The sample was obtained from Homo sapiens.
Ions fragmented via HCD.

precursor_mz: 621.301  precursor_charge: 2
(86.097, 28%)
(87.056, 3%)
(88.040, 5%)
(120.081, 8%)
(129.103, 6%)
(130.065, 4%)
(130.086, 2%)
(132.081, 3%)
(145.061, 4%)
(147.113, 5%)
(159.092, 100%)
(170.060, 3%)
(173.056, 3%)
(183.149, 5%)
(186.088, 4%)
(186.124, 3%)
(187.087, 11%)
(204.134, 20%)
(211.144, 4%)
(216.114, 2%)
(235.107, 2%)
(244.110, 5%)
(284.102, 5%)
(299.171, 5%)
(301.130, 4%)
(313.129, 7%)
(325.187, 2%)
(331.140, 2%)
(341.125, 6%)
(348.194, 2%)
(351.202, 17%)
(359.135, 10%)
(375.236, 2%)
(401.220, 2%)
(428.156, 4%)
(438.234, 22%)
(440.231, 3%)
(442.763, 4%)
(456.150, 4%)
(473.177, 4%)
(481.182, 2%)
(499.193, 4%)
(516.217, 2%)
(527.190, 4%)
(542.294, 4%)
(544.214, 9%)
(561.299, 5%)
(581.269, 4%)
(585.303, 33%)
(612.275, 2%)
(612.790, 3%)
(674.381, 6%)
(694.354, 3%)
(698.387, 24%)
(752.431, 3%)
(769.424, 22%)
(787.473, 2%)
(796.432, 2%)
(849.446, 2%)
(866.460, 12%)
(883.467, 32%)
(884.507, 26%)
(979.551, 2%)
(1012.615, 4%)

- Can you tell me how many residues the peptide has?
  It has 11 residues.

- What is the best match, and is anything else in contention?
  DGWNAIFSFGK
Confidence: 0.99
Could also be: none close

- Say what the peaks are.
  y(1)+ = 147.113; y(2)+ = 204.134; y(3)+ = 351.202; y(4)+ = 438.234; y(5)+ = 585.303; y(6)+ = 698.387; y(7)+ = 769.424; y(8)+ = 883.467; b(2)+ = 173.056; b(3)+ = 359.135; b(4)+ = 473.177; b(5)+ = 544.214; y(1)-H2O+ = 129.103; y(1)-NH3+ = 130.086; y(2)-H2O+ = 186.124; b(3)-H2O+ = 341.125; b(4)-NH3+ = 456.150; b(5)-NH3+ = 527.190; a(1)+ = 88.040; a(2)+ = 145.061; a(3)+ = 331.140; a(5)+ = 516.217; precursor-NH3++ = 612.790; int NA = 186.088; int GW-CO = 216.114; int FS = 235.107; int GW = 244.110; int NAI = 299.171; int WN = 301.130; int IFS = 348.194; imm. L/I = 86.097; imm. N = 87.056; imm. F = 120.081; imm. W = 159.092

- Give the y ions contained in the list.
  y1, y2, y3, y4, y5, y6, y7 and y8.

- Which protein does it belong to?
  Sterol 26-hydroxylase, mitochondrial (CYP27A1, Q02318), residues 273 to 283.

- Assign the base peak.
  m/z 159.092, ion imm. W, the immonium ion of tryptophan.